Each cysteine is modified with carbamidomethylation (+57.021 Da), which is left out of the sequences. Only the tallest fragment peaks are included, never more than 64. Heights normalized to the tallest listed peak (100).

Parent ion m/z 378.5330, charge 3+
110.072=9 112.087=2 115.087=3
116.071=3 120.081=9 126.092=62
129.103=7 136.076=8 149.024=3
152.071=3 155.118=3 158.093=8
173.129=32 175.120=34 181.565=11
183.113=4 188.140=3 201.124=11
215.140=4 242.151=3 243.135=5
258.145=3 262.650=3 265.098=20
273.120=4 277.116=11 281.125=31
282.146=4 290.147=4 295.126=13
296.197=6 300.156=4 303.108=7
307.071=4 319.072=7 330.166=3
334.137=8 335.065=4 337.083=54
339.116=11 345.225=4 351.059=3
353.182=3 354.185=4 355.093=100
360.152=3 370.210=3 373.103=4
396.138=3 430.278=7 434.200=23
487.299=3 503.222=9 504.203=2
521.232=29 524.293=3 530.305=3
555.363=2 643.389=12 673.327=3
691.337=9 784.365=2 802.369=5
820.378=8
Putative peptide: LSLEK[Acetyl]SGSDR
Confidence: 99%
Modified residues: acetylation on K5; Elemental formula: C46H80N14O19; Monoisotopic mass: 1132.5724 Da; Error: +4.2 ppm; Bonds covered: 7 of 9; Precursor neutral mass: 1132.577 Da; Residues the ladder does not order: L1-S2, G7-S8
Peak annotations: 175.120: y1 | 290.147: y2 | 434.200: y4 | 521.232: y5 | 691.337: y6 | 820.378: y7 | 201.124: b2 | 158.093: y1-NH3 | 273.120: y2-NH3 | 360.152: y3-NH3 | 503.222: y5-H2O | 504.203: y5-NH3 | 673.327: y6-H2O | 802.369: y7-H2O | 183.113: b2-H2O | 296.197: b3-H2O | 173.129: a2 | 330.166: internal-SLE | 112.087: imm(R-NH3) | 126.092: imm(K(ac)-NH3)

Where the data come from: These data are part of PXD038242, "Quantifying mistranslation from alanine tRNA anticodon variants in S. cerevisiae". Species sampled: Saccharomyces cerevisiae. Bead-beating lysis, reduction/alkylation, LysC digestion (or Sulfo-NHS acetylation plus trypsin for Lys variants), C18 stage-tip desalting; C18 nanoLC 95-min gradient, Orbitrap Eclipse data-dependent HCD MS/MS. The sample: material: cells; medium: medium lacking leucine and uracil. Peptides were generated by digestion with trypsin. How were the spectra acquired? On Orbitrap Eclipse, using HCD.